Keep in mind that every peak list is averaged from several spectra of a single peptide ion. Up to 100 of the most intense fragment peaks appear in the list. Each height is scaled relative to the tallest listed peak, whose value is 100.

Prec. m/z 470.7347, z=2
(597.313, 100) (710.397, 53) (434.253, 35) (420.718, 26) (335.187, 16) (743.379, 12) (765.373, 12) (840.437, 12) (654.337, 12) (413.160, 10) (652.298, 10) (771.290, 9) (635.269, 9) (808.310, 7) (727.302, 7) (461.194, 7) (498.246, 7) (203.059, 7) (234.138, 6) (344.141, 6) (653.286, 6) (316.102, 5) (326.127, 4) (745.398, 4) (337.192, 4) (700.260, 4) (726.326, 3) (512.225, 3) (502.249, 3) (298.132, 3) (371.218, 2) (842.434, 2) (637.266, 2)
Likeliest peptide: DDLYVTSK (confidence 99%)
Formula: C41H65N9O16 | Monoisotopic mass: 939.4549 Da | Intensity explained: 54% | Cleavages seen: 5 of 7
Annotation:
234.138,y2
326.127,b3-H2O
335.187,y3
344.141,b3
434.253,y4
597.313,y5
710.397,y6

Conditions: Species sampled: Zea mays. Fragmented by CID.